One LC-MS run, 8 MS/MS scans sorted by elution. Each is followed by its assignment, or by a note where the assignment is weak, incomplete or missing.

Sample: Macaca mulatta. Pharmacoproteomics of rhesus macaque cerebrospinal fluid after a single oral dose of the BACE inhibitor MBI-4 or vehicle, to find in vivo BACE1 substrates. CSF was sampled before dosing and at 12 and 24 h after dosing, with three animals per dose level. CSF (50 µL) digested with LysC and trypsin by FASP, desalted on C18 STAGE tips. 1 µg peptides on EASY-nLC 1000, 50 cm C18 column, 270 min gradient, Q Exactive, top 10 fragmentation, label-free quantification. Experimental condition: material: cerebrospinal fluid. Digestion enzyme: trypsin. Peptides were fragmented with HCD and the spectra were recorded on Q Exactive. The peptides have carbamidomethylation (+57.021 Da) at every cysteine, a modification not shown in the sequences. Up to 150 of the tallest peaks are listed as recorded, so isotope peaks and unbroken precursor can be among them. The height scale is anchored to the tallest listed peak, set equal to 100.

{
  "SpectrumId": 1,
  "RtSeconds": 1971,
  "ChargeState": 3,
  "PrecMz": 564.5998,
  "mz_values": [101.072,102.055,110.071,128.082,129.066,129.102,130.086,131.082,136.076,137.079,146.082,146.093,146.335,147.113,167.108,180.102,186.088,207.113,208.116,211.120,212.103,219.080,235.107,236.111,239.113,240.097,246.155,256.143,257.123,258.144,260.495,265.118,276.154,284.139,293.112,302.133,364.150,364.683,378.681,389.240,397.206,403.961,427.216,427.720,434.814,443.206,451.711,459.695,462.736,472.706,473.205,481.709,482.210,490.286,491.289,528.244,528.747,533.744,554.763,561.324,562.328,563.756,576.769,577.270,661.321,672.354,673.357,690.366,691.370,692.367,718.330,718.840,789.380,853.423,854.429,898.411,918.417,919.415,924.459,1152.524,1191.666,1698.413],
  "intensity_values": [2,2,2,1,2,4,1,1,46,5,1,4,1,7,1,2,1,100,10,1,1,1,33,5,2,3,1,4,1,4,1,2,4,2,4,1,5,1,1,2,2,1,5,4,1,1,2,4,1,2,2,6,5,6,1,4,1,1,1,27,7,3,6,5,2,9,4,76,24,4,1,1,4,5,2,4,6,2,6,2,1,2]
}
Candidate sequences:
#1 QQPWPHEGASSSQPR (90%)
Bond coverage: 6 of 14
Peaks accounted for: 101.072 a1; 102.055 imm. E; 110.071 imm. H; 239.113 b2-H2O; 240.097 b2-NH3; 257.123 b2; 378.681 b6-H2O++; 443.206 b7-H2O++; 528.244 y10++; 528.747 y10++ 13C; 576.769 y11++; 577.270 y11++ 13C; 661.321 y6; 718.330 y13++; 789.380 y8; 918.417 y9; 919.415 y9 13C; 1152.524 y11

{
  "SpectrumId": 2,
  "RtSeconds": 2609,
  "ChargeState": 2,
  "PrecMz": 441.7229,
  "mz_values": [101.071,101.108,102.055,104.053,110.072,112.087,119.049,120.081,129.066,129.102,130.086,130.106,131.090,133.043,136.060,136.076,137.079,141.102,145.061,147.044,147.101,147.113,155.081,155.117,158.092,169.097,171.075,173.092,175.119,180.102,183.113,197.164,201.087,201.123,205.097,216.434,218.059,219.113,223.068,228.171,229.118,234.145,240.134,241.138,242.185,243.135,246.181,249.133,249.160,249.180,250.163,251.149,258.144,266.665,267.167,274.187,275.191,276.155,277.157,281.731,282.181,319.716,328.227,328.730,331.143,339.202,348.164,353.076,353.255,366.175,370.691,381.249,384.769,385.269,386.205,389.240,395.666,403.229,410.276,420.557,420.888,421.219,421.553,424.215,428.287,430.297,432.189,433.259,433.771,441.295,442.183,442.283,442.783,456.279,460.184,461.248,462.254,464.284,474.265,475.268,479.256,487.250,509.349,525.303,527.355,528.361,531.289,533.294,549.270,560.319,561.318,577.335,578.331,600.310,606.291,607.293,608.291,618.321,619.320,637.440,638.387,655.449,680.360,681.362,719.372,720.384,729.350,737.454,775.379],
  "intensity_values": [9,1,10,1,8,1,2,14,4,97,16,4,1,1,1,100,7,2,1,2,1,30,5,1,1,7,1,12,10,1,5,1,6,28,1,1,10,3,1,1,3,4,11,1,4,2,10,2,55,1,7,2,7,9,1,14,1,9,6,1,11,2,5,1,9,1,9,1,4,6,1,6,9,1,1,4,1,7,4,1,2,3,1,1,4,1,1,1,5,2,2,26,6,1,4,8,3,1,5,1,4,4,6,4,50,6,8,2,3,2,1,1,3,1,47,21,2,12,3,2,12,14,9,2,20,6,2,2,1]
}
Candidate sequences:
#1 YLGCIEK (95%)
Bond coverage: 6 of 6
Peaks accounted for: 101.108 imm. K; 102.055 imm. E; 129.102 y1-H2O; 130.086 y1-NH3; 130.106 y1-H2O 13C; 131.090 y1-NH3 13C; 133.043 imm. C(cam); 136.076 imm. Y; 137.079 imm. Y 13C; 147.113 y1; 249.160 a2; 250.163 a2 13C; 258.144 y2-H2O; 276.155 y2; 331.143 int(LGC); 389.240 y3; 460.184 int(GCIE); 549.270 y4; 606.291 y5; 607.293 y5 13C; 608.291 y5 13C2; 719.372 y6

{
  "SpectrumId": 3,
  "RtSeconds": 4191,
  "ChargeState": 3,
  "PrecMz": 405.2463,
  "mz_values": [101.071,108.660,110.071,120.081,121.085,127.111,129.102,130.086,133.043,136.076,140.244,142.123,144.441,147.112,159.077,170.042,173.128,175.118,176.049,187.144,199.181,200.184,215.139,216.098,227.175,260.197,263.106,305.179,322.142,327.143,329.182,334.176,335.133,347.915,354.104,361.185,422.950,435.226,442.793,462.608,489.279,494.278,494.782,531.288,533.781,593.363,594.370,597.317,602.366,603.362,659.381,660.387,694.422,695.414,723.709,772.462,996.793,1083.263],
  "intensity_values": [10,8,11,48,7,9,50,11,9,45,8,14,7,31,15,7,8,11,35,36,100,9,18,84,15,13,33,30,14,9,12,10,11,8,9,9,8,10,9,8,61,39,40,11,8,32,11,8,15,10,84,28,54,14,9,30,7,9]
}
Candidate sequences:
#1 LLTNLGLGERK (95%)
Bond coverage: 6 of 10
Peaks accounted for: 129.102 y1-H2O; 130.086 y1-NH3; 147.112 y1; 199.181 a2; 200.184 a2 13C; 227.175 b2; 329.182 int(LTN); 489.279 y4; 494.278 y9++; 494.782 y9++ 13C; 602.366 y5; 659.381 y6; 660.387 y6 13C; 772.462 y7

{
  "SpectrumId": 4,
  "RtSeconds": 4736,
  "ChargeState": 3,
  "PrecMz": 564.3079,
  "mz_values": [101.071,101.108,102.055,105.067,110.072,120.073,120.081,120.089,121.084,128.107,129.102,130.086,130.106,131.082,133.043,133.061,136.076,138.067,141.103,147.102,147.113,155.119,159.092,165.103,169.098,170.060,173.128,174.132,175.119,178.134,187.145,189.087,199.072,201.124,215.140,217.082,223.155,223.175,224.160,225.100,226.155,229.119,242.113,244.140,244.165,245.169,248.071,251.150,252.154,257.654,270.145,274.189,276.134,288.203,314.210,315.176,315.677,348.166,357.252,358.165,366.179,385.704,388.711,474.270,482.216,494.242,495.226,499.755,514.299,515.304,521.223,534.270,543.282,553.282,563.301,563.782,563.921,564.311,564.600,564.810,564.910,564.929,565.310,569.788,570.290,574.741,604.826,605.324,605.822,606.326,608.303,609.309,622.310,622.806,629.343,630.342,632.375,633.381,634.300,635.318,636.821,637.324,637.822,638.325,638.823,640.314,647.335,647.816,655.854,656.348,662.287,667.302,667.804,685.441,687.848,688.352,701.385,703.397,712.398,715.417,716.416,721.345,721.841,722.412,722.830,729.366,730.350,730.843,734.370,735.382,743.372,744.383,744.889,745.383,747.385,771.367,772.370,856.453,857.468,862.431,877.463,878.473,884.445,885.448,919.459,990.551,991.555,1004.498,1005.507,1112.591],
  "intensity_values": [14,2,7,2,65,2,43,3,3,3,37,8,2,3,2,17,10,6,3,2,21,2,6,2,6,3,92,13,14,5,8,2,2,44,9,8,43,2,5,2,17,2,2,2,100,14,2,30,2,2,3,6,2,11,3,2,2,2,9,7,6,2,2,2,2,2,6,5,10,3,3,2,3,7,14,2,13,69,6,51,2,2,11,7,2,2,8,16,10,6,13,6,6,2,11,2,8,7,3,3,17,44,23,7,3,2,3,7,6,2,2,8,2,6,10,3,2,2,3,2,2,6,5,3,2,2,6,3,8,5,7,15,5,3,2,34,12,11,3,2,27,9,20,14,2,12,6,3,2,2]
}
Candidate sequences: no confident match

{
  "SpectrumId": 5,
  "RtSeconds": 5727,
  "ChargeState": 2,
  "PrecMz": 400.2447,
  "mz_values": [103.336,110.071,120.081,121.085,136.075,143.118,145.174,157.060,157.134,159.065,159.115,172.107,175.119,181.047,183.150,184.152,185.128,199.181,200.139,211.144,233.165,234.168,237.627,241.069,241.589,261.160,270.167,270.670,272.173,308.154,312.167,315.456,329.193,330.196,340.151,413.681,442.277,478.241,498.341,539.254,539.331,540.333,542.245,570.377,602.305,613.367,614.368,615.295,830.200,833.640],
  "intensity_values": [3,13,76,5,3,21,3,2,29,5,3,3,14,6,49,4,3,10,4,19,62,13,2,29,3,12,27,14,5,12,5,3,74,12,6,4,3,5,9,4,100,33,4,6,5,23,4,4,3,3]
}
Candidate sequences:
#1 LFPLPGR (60%)
Peaks accounted for: 120.081 imm. F; 121.085 imm. F 13C; 175.119 y1; 183.150 int(PL-CO); 184.152 int(PL-CO) 13C; 211.144 int(PL); 233.165 a2; 234.168 a2 13C; 261.160 b2; 270.167 y5++; 270.670 y5++ 13C; 312.167 y3-NH3; 329.193 y3; 330.196 y3 13C; 442.277 y4; 539.331 y5; 540.333 y5 13C

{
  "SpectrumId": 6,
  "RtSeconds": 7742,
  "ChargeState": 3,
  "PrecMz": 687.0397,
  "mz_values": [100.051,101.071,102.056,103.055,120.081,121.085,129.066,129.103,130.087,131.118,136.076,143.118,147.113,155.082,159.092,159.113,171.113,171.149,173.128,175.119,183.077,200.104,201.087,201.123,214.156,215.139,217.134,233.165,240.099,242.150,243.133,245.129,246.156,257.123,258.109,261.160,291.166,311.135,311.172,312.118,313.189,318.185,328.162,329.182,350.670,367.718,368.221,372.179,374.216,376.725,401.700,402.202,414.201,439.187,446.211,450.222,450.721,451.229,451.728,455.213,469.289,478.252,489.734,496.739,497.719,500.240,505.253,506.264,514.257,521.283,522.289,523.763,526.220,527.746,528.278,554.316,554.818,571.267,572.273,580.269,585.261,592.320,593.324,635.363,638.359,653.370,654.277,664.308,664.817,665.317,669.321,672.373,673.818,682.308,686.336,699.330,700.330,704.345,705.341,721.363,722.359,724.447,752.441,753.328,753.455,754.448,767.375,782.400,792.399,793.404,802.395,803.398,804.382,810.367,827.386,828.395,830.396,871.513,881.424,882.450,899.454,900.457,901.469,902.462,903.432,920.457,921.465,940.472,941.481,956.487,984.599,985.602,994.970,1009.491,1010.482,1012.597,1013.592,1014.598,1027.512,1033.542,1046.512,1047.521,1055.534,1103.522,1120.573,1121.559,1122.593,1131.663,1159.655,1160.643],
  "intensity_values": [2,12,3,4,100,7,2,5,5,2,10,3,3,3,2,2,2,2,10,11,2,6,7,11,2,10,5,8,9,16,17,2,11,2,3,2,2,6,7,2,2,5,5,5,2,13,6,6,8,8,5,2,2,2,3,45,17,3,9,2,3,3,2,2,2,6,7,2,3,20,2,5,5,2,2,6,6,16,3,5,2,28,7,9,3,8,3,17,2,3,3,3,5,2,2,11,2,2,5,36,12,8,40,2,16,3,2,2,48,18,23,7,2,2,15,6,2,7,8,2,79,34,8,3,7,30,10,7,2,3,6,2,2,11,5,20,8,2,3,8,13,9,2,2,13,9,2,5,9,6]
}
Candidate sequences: unknown

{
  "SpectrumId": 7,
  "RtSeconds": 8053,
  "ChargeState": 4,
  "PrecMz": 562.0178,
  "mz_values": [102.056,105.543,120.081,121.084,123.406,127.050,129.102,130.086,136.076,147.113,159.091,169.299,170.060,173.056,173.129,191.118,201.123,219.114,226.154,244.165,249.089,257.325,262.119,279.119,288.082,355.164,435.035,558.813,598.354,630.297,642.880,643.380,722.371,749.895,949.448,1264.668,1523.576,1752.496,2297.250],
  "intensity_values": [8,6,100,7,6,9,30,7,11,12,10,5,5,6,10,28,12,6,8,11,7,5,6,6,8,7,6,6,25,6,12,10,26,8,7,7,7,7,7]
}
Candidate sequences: no confident match

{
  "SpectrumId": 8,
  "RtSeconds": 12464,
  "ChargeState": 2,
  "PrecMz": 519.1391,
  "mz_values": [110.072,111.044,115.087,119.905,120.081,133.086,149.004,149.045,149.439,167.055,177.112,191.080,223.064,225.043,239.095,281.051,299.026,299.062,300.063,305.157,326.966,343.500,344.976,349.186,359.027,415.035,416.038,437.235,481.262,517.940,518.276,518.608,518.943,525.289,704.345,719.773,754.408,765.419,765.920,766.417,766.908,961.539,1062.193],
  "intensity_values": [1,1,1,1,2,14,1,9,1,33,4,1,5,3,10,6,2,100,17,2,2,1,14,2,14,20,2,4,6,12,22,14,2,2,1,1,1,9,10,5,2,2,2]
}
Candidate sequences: no confident match